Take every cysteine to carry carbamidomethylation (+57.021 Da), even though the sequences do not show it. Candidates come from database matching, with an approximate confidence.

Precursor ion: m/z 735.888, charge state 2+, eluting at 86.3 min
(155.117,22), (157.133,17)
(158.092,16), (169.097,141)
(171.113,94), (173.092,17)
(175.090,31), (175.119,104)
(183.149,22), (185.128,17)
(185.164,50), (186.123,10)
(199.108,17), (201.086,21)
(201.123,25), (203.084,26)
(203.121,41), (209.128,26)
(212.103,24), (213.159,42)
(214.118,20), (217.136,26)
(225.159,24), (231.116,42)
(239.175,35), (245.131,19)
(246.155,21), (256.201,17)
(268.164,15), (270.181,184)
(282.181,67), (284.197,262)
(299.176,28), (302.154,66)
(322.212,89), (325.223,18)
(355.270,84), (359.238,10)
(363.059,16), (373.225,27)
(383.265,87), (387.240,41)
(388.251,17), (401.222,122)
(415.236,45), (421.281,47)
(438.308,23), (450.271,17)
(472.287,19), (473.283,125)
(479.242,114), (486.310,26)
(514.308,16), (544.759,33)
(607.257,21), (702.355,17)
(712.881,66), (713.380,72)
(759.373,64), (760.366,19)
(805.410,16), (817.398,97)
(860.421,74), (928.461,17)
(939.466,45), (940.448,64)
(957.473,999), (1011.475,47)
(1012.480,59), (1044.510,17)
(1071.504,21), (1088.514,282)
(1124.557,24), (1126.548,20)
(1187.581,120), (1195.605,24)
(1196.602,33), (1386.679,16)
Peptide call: IGIVMPTGNDNLAR [99%]
Modifications: none; Elemental formula: C62H107N19O20S; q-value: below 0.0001; Protein match: Peptidase S8/S53 domain-containing protein (SPO0745, Q5LVF7); Location: 347-360; Precursor neutral mass: 1469.761 Da; Order taken from the database: I1-G2, N9-D10
What each peak is: y_1 = 175.119 | y_2 = 246.155 | y_3 = 359.238 | y_4 = 473.283 | y_6 = 702.355 | y_7 = 759.373 | y_8 = 860.421 | y_9 = 957.473 | y_9^2 = 479.242 | y_10 = 1088.514 | y_10^2 = 544.759 | y_11 = 1187.581 | b_2 = 171.113 | b_3 = 284.197 | b_4 = 383.265 | b_5 = 514.308 | y_1-NH3 = 158.092 | y_9-H2O = 939.466 | y_9-NH3 = 940.448 | a_3 = 256.201 | a_4 = 355.270 | a_5 = 486.310 | int LA-CO = 157.133 | int LA = 185.128 | int IV-CO = 185.164 | int PT = 199.108 | int VM-CO = 203.121 | int IV = 213.159 | int VM = 231.116 | int GIV = 270.181 | int GIVM = 401.222

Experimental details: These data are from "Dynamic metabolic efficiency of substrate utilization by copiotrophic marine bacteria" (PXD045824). Species listed for the study: Alteromonas macleodii and Ruegeria pomeroyi DSS-3. Sample details: strain: DSS-3; material: cells; medium: acetate. Enzyme: trypsin. Analysis was carried out on Orbitrap Fusion.